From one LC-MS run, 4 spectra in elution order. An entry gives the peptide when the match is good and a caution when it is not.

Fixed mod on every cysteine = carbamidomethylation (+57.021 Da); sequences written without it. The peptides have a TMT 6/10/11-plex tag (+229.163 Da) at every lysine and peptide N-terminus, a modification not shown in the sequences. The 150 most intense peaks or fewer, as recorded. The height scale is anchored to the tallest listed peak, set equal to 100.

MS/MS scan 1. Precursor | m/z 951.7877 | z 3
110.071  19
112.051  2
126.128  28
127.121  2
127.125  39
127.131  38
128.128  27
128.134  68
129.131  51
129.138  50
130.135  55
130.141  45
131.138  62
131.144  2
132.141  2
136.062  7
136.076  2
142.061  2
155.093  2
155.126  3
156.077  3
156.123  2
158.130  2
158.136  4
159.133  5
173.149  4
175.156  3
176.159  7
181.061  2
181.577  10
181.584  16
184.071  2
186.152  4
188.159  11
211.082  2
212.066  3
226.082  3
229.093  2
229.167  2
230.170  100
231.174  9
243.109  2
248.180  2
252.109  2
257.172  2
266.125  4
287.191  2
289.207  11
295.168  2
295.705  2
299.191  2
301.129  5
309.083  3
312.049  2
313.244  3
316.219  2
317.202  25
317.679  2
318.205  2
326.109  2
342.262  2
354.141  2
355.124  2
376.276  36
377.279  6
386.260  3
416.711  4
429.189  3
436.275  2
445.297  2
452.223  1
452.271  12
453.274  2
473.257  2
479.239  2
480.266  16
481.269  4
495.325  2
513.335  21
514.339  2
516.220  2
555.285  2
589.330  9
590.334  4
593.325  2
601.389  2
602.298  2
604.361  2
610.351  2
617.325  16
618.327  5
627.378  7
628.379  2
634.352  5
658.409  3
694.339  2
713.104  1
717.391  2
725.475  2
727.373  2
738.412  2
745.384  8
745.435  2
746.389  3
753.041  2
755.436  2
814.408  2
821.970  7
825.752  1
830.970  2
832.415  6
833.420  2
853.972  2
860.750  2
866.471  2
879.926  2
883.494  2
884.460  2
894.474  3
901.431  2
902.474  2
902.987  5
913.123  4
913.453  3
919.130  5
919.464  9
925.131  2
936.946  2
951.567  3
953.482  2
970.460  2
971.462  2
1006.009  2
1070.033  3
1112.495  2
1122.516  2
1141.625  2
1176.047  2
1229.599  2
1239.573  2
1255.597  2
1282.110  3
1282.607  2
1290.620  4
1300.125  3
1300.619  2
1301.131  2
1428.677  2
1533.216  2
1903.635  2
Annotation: [(376.276, "y1 +K"), (513.335, "y2 +H"), (257.172, "y2++"), (627.378, "y3 +N"), (755.436, "y4 +Q"), (883.494, "y5 +Q"), (317.202, "b1 +S"), (480.266, "b2 +Y"), (617.325, "b3 +H"), (745.384, "b4 +Q"), (832.415, "b5 +S"), (416.711, "b5++"), (495.325, "y2-H2O"), (610.351, "y3-NH3"), (738.412, "y4-NH3"), (866.471, "y5-NH3"), (555.285, "y7-NH3++"), (727.373, "b4-H2O"), (814.408, "b5-H2O"), (901.431, "b6-H3PO4"), (289.207, "a1"), (452.271, "a2"), (589.330, "a3"), (717.391, "a4"), (429.189, "YHQ internal"), (516.220, "YHQS internal"), (110.071, "imm(H)"), (136.076, "imm(Y)"), (230.170, "cleaved tag"), (126.128, "reporter"), (127.121, "reporter"), (127.125, "reporter"), (127.131, "reporter"), (128.128, "reporter"), (128.134, "reporter"), (129.131, "reporter"), (129.138, "reporter"), (130.135, "reporter"), (130.141, "reporter"), (131.138, "reporter"), (131.144, "reporter"), (132.141, "reporter isotope"), (231.174, "cleaved tag isotope"), (318.205, "b1 isotope"), (377.279, "y1 isotope"), (453.274, "a2 isotope"), (481.269, "b2 isotope"), (514.339, "y2 isotope"), (590.334, "a3 isotope"), (618.327, "b3 isotope"), (628.379, "y3 isotope"), (746.389, "b4 isotope"), (833.420, "b5 isotope")]
Candidate sequences:
* SYHQSS[Phospho]SLRQNEENQQNHK as its M+1 isotope - weak
* SYHQSSS[Phospho]LRQNEENQQNHK as its M+1 isotope - very weak
* SYHQSS[Phospho]SLRQNEEN[Deamidated]QQNHK - very weak
* SYHQSS[Phospho]SLRQN[Deamidated]EENQQNHK - very weak

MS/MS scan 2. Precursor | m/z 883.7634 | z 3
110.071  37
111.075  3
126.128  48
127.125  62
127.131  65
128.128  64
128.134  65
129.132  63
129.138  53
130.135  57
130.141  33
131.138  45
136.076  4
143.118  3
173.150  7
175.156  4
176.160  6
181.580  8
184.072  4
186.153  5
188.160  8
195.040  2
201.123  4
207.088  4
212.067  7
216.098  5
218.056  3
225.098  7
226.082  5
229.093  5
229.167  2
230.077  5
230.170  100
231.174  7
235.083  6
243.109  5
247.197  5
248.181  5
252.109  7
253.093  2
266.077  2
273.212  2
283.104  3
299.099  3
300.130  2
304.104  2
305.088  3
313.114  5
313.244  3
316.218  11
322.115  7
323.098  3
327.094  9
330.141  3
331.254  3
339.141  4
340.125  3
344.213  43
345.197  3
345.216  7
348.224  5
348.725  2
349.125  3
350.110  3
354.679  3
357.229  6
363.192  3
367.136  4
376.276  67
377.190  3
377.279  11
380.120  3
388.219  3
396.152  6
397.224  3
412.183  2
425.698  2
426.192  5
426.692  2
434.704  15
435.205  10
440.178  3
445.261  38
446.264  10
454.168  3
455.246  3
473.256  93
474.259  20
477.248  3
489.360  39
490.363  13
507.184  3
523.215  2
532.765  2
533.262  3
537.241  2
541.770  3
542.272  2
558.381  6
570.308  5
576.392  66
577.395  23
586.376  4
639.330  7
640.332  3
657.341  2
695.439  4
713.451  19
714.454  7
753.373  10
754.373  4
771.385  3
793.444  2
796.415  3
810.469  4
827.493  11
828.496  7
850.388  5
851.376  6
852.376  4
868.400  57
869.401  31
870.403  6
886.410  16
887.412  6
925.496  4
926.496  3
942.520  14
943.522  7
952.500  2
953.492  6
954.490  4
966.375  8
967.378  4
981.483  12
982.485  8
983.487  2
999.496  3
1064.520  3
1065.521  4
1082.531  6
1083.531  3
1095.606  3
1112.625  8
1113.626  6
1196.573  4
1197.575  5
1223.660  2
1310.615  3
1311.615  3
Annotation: [(376.276, "y1 +K"), (489.360, "y2 +L"), (576.392, "y3 +S"), (713.451, "y4 +H"), (357.229, "y4++"), (827.493, "y5 +N"), (942.520, "y6 +D"), (1112.625, "y8 +GI"), (344.213, "b1 +N"), (473.256, "b2 +E"), (570.308, "b3 +P"), (966.375, "b6 +S[Phospho]ND"), (558.381, "y3-H2O"), (695.439, "y4-H2O"), (348.224, "y4-H2O++"), (810.469, "y5-NH3"), (925.496, "y6-NH3"), (1095.606, "y8-NH3"), (1223.660, "y9-NH3"), (455.246, "b2-H2O"), (639.330, "b4-H3PO4"), (753.373, "b5-H3PO4"), (868.400, "b6-H3PO4"), (981.483, "b7-H3PO4"), (1082.531, "b8-H3PO4"), (1196.573, "b9-H3PO4"), (1310.615, "b10-H3PO4"), (316.218, "a1"), (445.261, "a2"), (201.123, "SL internal"), (207.088, "HS-H2O internal"), (216.098, "TN internal"), (225.098, "HS internal"), (229.093, "NN internal"), (230.077, "ND internal"), (243.109, "NQ internal"), (252.109, "NH internal"), (300.130, "NQG internal"), (330.141, "TNN internal"), (339.141, "NHS internal"), (367.136, "DNH internal"), (454.168, "DNHS internal"), (110.071, "imm(H)"), (230.170, "cleaved tag"), (126.128, "reporter"), (127.125, "reporter"), (127.131, "reporter"), (128.128, "reporter"), (128.134, "reporter"), (129.132, "reporter"), (129.138, "reporter"), (130.135, "reporter"), (130.141, "reporter"), (131.138, "reporter"), (111.075, "imm(H) isotope"), (231.174, "cleaved tag isotope"), (345.216, "b1 isotope"), (348.725, "y4-H2O++ isotope"), (377.279, "y1 isotope"), (446.264, "a2 isotope"), (474.259, "b2 isotope"), (490.363, "y2 isotope"), (577.395, "y3 isotope"), (640.332, "b4-H3PO4 isotope"), (714.454, "y4 isotope"), (754.373, "b5-H3PO4 isotope"), (828.496, "y5 isotope"), (869.401, "b6-H3PO4 isotope"), (870.403, "b6-H3PO4 2nd isotope"), (926.496, "y6-NH3 isotope"), (943.522, "y6 isotope"), (967.378, "b6 isotope"), (982.485, "b7-H3PO4 isotope"), (983.487, "b7-H3PO4 2nd isotope"), (1083.531, "b8-H3PO4 isotope"), (1113.626, "y8 isotope"), (1197.575, "b9-H3PO4 isotope"), (1311.615, "b10-H3PO4 isotope")]
Candidate sequences:
* NEPS[Phospho]NDITNNQGIDNHSLK as its M+1 isotope - very strong
Calculated monoisotopic mass: 2647.2645 Da
Intensity explained: 83%

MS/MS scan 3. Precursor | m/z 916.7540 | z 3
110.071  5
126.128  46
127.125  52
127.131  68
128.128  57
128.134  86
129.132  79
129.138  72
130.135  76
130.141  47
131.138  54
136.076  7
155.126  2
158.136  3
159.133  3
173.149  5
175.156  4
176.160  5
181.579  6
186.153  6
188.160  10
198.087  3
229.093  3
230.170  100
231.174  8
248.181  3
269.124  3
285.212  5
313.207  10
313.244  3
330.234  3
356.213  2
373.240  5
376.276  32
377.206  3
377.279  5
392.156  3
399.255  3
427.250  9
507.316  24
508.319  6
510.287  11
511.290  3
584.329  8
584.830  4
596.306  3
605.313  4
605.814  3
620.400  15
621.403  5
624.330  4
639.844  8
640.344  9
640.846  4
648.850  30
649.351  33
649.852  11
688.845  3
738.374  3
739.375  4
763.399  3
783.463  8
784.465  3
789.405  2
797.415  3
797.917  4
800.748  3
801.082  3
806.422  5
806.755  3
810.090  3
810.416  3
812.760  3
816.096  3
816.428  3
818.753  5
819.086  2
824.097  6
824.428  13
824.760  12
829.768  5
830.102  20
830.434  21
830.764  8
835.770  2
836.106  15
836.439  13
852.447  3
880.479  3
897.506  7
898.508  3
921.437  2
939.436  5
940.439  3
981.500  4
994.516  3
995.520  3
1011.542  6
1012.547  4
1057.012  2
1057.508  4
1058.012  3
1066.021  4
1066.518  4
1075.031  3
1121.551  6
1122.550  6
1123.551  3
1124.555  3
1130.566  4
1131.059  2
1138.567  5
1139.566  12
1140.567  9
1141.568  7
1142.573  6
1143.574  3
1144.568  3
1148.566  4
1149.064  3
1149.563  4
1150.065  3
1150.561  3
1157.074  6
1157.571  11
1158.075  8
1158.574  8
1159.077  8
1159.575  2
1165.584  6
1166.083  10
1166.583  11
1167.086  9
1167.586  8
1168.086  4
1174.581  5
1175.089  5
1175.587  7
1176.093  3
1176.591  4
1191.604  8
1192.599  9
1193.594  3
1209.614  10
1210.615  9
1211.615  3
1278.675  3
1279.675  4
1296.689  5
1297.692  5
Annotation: [(376.276, "y1 +K"), (507.316, "y2 +M"), (620.400, "y3 +L"), (783.463, "y4 +Y"), (897.506, "y5 +N"), (1011.542, "y6 +N"), (584.329, "y7++ +R"), (1296.689, "y8 +E"), (648.850, "y8++"), (377.206, "b1 +M[Oxidation]"), (880.479, "y5-NH3"), (994.516, "y6-NH3"), (1278.675, "y8-H2O"), (1279.675, "y8-NH3"), (639.844, "y8-H2O++"), (797.415, "y11-H3PO4++"), (427.250, "b2-CH4SO"), (392.156, "NNY internal"), (136.076, "imm(Y)"), (230.170, "cleaved tag"), (126.128, "reporter"), (127.125, "reporter"), (127.131, "reporter"), (128.128, "reporter"), (128.134, "reporter"), (129.132, "reporter"), (129.138, "reporter"), (130.135, "reporter"), (130.141, "reporter"), (131.138, "reporter"), (231.174, "cleaved tag isotope"), (377.279, "y1 isotope"), (508.319, "y2 isotope"), (584.830, "y7++ isotope"), (621.403, "y3 isotope"), (640.344, "y8-H2O++ isotope"), (640.846, "y8-H2O++ 2nd isotope"), (649.351, "y8++ isotope"), (649.852, "y8++ 2nd isotope"), (784.465, "y4 isotope"), (797.917, "y11-H3PO4++ isotope"), (898.508, "y5 isotope"), (995.520, "y6-NH3 isotope"), (1012.547, "y6 isotope"), (1297.692, "y8 isotope")]
Candidate sequences:
* M[Oxidation]NT[Phospho]NNRS[Phospho]IDERNNYLMK as its M+1 isotope - very strong
Calculated monoisotopic mass: 2746.2375 Da
Intensity explained: 64%
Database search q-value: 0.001

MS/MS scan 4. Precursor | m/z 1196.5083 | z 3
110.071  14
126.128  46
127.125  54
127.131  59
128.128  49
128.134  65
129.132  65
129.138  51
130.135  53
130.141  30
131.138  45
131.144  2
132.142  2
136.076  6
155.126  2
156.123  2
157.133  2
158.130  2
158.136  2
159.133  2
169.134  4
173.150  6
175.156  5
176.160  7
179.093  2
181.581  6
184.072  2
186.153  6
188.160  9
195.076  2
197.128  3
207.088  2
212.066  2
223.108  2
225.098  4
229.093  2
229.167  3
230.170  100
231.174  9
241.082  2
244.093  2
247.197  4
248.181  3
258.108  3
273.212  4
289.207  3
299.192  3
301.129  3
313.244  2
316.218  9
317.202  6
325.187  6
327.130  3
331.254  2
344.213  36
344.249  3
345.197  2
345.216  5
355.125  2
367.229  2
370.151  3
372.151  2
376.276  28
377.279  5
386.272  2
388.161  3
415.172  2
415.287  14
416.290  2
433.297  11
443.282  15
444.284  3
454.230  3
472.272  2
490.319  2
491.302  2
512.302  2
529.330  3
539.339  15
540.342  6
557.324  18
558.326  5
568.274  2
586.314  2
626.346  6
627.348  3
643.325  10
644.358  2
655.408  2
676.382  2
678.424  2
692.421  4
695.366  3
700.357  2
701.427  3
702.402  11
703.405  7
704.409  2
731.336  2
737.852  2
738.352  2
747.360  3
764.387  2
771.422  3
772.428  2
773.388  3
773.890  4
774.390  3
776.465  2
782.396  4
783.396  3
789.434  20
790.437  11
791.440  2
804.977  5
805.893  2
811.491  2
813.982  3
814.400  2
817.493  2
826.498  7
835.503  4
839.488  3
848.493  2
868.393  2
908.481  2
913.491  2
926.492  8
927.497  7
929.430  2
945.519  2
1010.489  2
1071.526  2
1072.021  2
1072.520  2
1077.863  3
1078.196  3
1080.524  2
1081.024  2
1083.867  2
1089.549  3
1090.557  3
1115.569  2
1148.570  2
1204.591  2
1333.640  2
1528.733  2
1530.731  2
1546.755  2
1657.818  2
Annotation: [(376.276, "y1 +K"), (539.339, "y2 +Y"), (702.402, "y3 +Y"), (789.434, "y4 +S"), (926.492, "y5 +H"), (1089.549, "y6 +Y"), (344.213, "b1 +N"), (443.282, "b2 +V"), (557.324, "b3 +N"), (771.422, "y4-H2O"), (908.481, "y5-H2O"), (626.346, "b4-H3PO4"), (316.218, "a1"), (415.287, "a2"), (529.330, "a3"), (325.187, "PVQ internal"), (370.151, "YHS-H2O internal"), (372.151, "QEN internal"), (388.161, "YHS internal"), (415.172, "NYH internal"), (454.230, "PVQE internal"), (568.274, "PVQEN internal"), (731.336, "PVQENY internal"), (110.071, "imm(H)"), (136.076, "imm(Y)"), (230.170, "cleaved tag"), (126.128, "reporter"), (127.125, "reporter"), (127.131, "reporter"), (128.128, "reporter"), (128.134, "reporter"), (129.132, "reporter"), (129.138, "reporter"), (130.135, "reporter"), (130.141, "reporter"), (131.138, "reporter"), (131.144, "reporter"), (132.142, "reporter isotope"), (231.174, "cleaved tag isotope"), (345.216, "b1 isotope"), (377.279, "y1 isotope"), (416.290, "a2 isotope"), (444.284, "b2 isotope"), (540.342, "y2 isotope"), (558.326, "b3 isotope"), (627.348, "b4-H3PO4 isotope"), (703.405, "y3 isotope"), (704.409, "y3 2nd isotope"), (772.428, "y4-H2O isotope"), (790.437, "y4 isotope"), (791.440, "y4 2nd isotope"), (927.497, "y5 isotope"), (1090.557, "y6 isotope")]
Candidate sequences:
* NVNS[Phospho]S[Phospho]S[Phospho]NNREM[Oxidation]NVPVQENYHSYYK - moderate

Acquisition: Derived from Plasmodium falciparum 3D7. Recorded for this sample: strain: 3D7 DiCre PP7-HA:loxP; material: schizonts (saponin-lysed parasite pellet); medium: RPMI 1640 with Albumax II in human erythrocytes; extract: SMOAC phosphopeptide enrichment, basic reversed-phase fractionation; tmt channels: vehicle (DMSO) vs rapamycin-induced PP7 disruption, 5 each; fraction: fraction 4. The digestion used trypsin. Acquisition: HCD on Orbitrap Eclipse.